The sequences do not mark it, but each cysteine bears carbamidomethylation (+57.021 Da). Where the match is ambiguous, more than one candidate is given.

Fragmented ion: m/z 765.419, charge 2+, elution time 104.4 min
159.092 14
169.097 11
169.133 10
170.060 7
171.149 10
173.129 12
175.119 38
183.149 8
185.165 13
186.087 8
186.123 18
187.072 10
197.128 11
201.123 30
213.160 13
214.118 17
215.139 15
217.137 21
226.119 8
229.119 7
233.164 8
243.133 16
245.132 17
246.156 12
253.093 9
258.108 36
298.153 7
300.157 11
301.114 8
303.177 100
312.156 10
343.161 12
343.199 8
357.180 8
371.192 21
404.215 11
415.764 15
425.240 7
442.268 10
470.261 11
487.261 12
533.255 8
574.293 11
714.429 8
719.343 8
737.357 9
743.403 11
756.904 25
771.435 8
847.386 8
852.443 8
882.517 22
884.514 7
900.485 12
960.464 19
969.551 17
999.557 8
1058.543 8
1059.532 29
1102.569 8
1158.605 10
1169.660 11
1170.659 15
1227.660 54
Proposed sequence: TGLRTLEEVLDARG
Match probability: 0.90
Mods: none; Chemical formula: C64H112N20O23; Intensity explained: 26%; Source protein: Crotonyl-CoA reductase (ccrA, Q5LXF6); Position in protein: 415-428; Order not fixed by the main ion series: T1-R4, T5-E7, L10-D11, A12-G14
Peak identities: 303.177 -> y3 +ARG | 1102.569 -> y10 | 771.435 -> b7 | 900.485 -> b8 +E | 999.557 -> b9 +V | 1227.660 -> b11 +LD | 371.192 -> y7-H2O++ | 756.904 -> p-NH3++ | 300.157 -> int(LDA)

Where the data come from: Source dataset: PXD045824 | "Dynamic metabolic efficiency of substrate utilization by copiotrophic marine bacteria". Organisms in this study: Alteromonas macleodii and Ruegeria pomeroyi DSS-3. Sample details: strain: DSS-3; material: cells; medium: glucose + acetate. Digest: trypsin. MS used: Orbitrap Fusion.